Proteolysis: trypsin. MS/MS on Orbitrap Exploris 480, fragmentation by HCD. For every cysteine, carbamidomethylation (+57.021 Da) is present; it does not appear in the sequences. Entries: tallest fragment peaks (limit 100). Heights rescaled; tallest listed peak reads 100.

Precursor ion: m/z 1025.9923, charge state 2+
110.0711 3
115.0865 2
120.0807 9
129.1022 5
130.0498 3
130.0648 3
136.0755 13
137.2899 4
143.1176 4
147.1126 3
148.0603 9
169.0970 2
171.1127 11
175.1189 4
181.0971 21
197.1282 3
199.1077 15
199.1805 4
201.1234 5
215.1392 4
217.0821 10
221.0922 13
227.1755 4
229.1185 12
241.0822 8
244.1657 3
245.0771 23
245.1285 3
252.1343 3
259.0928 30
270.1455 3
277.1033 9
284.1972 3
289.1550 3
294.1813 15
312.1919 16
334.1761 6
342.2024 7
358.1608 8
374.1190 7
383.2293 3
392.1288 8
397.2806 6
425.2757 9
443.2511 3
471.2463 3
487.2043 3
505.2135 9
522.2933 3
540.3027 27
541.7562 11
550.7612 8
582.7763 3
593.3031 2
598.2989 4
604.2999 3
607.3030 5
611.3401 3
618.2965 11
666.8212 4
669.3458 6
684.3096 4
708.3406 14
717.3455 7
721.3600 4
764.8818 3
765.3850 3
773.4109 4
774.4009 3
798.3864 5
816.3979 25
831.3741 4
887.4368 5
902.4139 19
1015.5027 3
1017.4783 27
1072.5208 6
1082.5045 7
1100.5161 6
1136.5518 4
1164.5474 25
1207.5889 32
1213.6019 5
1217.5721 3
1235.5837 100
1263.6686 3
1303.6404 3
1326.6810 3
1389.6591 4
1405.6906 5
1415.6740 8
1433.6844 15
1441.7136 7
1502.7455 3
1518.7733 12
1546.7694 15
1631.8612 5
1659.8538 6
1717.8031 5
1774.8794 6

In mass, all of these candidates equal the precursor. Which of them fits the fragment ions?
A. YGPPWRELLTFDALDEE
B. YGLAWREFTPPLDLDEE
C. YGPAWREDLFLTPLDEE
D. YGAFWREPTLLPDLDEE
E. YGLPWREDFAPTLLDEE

YGLPWREDFAPTLLDEE, choice E. The matched b and y ions number 8 for A, 10 for B, 11 for C, 8 for D and 21 for E.

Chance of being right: 99%
Fragment matches: 148.0603 (y1); 277.1033 (y2); 392.1288 (y3); 505.2135 (y4); 618.2965 (y5); 816.3979 (y7); 887.4368 (y8); 1717.8031 (y14); 221.0922 (b2); 334.1761 (b3); 773.4109 (b6); 1017.4783 (b8); 1164.5474 (b9); 582.7763 (b9(2+)); 1235.5837 (b10); 666.8212 (b11(2+)); 1433.6844 (b12); 717.3455 (b12(2+)); 1546.7694 (b13); 1659.8538 (b14); 1774.8794 (b15); 130.0498 (y1-H2O); 259.0928 (y2-H2O); 374.1190 (y3-H2O); 487.2043 (y4-H2O); 798.3864 (y7-H2O); 1217.5721 (b10-H2O); 1415.6740 (b12-H2O); 708.3406 (b12-H2O(2+)); 764.8818 (b13-H2O(2+)); 1136.5518 (a9); 1207.5889 (a10); 1405.6906 (a12); 1518.7733 (a13); 1631.8612 (a14); 143.1176 (GL-CO internal); 169.0970 (AP internal); 171.1127 (GL internal); 181.0971 (PT-H2O internal); 197.1282 (TL-H2O internal); 199.1077 (PT internal); 199.1805 (LL-CO internal); 201.1234 (LD-CO internal); 215.1392 (TL internal); 217.0821 (ED-CO internal); 227.1755 (LL internal); 229.1185 (LD internal); 245.0771 (ED internal); 252.1343 (APT-H2O internal); 270.1455 (APT internal); 294.1813 (PTL-H2O internal); 312.1919 (PTL internal); 342.2024 (LLD internal); 358.1608 (LDE internal); 383.2293 (APTL internal); 425.2757 (PTLL internal); 443.2511 (TLLD internal); 471.2463 (LLDE internal); 540.3027 (PTLLD internal); 669.3458 (PTLLDE internal); 684.3096 (PWRED internal); 831.3741 (PWREDF internal); 120.0807 (immonium F); 136.0755 (immonium Y); 765.3850 (b13-H2O(2+) M+1)